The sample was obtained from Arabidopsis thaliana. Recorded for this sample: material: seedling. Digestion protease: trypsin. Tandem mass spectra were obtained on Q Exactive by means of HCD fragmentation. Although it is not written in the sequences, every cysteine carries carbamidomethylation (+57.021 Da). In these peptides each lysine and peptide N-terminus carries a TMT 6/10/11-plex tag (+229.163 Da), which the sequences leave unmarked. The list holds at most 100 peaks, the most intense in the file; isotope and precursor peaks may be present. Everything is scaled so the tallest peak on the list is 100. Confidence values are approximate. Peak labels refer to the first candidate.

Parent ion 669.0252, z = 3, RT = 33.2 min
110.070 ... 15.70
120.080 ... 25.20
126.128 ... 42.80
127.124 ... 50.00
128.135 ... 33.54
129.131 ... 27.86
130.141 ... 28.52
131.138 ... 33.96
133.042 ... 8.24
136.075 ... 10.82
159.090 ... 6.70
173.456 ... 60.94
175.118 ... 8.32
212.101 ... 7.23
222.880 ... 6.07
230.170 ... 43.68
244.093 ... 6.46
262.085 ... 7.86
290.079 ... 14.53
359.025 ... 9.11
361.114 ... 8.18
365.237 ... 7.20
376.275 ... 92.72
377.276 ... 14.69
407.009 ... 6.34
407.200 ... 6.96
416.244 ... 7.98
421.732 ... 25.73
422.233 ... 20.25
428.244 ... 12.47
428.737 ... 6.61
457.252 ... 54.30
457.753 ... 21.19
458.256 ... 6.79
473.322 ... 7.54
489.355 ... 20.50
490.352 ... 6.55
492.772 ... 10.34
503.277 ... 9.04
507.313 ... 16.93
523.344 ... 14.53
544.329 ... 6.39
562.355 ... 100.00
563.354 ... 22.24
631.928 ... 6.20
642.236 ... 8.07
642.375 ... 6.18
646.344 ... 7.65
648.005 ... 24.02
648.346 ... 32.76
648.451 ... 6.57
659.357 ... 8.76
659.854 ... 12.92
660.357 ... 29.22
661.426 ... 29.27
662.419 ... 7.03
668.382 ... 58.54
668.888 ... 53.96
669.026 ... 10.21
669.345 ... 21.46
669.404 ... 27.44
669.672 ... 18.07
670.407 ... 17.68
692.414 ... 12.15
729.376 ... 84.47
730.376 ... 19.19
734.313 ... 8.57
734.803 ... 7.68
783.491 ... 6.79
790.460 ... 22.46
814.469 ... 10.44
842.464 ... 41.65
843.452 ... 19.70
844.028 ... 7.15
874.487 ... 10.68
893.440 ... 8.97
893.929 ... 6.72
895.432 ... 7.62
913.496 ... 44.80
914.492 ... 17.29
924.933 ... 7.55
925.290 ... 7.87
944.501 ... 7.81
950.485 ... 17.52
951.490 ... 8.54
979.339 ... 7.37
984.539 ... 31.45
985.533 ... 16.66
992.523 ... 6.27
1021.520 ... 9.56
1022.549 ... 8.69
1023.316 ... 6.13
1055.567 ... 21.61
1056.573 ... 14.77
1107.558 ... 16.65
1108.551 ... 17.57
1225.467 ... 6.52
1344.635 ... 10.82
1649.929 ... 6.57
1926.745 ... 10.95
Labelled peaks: [(376.275, "y1"), (562.355, "y2"), (661.426, "y3"), (790.460, "y4"), (950.485, "y5"), (1021.520, "y6"), (416.244, "b1"), (503.277, "b2"), (729.376, "b4"), (842.464, "b5"), (913.496, "b6"), (984.539, "b7"), (1055.567, "b8"), (1344.635, "b10"), (814.469, "a5"), (669.026, "precursor+++"), (361.114, "ACE internal"), (133.042, "imm(C(cam))"), (159.090, "imm(W)"), (230.170, "whole tag"), (126.128, "reporter ion"), (127.124, "reporter ion"), (128.135, "reporter ion"), (129.131, "reporter ion"), (130.141, "reporter ion"), (131.138, "reporter ion"), (377.276, "y1 isotope"), (563.354, "y2 isotope"), (730.376, "b4 isotope"), (914.492, "b6 isotope"), (951.490, "y5 isotope"), (1056.573, "b8 isotope")]
First choice: WSPELAAACEVWK (0.99)
PTMs: only the fixed ones
Theoretical neutral mass: 2004.0545 Da
Intensity explained: 48%
Organism: Arabidopsis thaliana
Order not shown by the fragments: P3-E4